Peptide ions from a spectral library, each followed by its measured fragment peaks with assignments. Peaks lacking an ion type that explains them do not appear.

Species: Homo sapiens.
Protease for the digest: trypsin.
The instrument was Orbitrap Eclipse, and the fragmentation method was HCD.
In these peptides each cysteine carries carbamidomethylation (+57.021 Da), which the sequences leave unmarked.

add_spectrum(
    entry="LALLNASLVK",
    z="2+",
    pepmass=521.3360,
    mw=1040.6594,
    peaks=[(129.10, 34.6, "y1-H2O"), (147.11, 29.5, "y1"), (157.13, 97.4, "a2"), (185.13, 100.0, "b2"), (199.18, 30.6, "int LL-CO"), (227.18, 33.9, "int LL"), (298.21, 21.7, "b3"), (517.33, 18.8, "y5"), (631.38, 75.5, "y6"), (744.46, 81.3, "y7"), (857.55, 75.4, "y8"), (928.59, 41.7, "y9")]
)
Reliability: secure, 99%

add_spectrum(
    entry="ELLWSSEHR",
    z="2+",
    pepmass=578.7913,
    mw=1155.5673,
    peaks=[(159.09, 19.6, "imm(W)"), (175.12, 23.6, "y1"), (215.14, 59.3, "a2"), (243.13, 43.0, "b2"), (295.15, 19.4, "y2-NH3"), (312.18, 18.2, "y2"), (528.25, 13.1, "y4"), (615.28, 85.5, "y5"), (783.36, 18.3, "y6-H2O"), (801.37, 100.0, "y6"), (914.44, 31.0, "y7")]
)
Reliability: secure, 99%

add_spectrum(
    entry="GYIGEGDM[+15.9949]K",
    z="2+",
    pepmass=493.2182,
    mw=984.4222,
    peaks=[(129.10, 32.2, "y1-H2O"), (136.08, 49.9, "imm(Y)"), (147.11, 10.6, "y1"), (193.10, 100.0, "a2"), (221.09, 33.9, "b2"), (230.15, 16.7, "y2-CH4SO"), (294.15, 25.5, "y2"), (466.20, 18.6, "y4"), (588.26, 72.7, "y6-CH4SO"), (595.24, 12.2, "y5"), (652.26, 93.4, "y6"), (701.34, 31.9, "y7-CH4SO"), (765.34, 22.9, "y7")]
)
Reliability: secure, 99%

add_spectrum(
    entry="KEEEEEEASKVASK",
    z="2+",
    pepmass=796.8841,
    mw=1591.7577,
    peaks=[(129.10, 94.3, "y1-H2O"), (234.14, 50.9, "y2"), (240.13, 41.4, "b2-H2O"), (305.18, 92.4, "y3"), (619.37, 65.3, "y6"), (732.84, 74.7, "y13²⁺"), (787.88, 100.0, "precursor-H2O²⁺"), (948.49, 39.0, "y9"), (1189.51, 47.3, "b10"), (1288.60, 50.7, "b11"), (1335.62, 78.6, "y12"), (1464.66, 66.8, "y13")]
)
Reliability: secure, 99%